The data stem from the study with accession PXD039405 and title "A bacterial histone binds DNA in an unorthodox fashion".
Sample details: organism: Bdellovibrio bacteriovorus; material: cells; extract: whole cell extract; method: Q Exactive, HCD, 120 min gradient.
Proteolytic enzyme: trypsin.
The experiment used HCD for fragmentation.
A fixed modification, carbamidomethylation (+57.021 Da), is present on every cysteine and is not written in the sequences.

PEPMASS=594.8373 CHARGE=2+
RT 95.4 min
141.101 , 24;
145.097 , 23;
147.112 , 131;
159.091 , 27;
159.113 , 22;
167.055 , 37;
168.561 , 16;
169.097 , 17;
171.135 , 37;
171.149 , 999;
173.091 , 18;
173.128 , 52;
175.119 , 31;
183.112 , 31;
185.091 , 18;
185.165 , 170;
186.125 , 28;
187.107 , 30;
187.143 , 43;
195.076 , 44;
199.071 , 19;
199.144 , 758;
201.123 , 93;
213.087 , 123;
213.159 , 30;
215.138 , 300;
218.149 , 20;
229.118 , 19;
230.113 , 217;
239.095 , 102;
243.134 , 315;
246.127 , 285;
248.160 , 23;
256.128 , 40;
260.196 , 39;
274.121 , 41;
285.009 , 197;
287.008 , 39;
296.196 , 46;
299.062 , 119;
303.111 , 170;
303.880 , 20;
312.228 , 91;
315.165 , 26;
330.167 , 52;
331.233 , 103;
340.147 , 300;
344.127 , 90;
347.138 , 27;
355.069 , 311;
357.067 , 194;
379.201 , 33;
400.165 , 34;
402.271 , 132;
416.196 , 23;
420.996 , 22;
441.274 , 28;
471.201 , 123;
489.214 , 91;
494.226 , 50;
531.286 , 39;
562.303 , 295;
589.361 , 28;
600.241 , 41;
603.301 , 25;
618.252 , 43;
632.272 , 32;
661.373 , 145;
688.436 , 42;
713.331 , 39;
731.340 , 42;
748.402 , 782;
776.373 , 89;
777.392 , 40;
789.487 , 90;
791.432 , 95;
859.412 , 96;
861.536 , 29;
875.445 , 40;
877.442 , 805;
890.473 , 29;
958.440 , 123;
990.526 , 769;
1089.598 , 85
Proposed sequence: VVIESVCAALK [0.99]
Modifications: only the fixed ones
Chemical formula: C52H93N13O16S
Precursor mass error: +1.4 ppm
Share of listed intensity explained: 61%
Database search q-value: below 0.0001
From protein: Response regulator (B9G79_16825, A0A1Z3NCF6)
Location: 115-125
Species: Bdellovibrio bacteriovorus
Neutral mass: 1187.660 Da
Residues whose order the peaks leave open: none
Matched peaks: y1 (147.112); internal-SV-28 (159.113); internal-SV-18 (169.097); a2 (171.149); internal-VI-28 (185.165); internal-SV (187.107); b2 (199.144); internal-VI (213.159); internal-IE-28 (215.138); internal-IE (243.134); y2 (260.196); internal-CAA (303.111); b3 (312.228); internal-IES (330.167); y3 (331.233); internal-SVC (347.138); y4 (402.271); internal-CAAL (416.196); b4 (441.274); y5 (562.303); y6 (661.373); y7 (748.402); y8 (877.442); y9 (990.526); y10 (1089.598)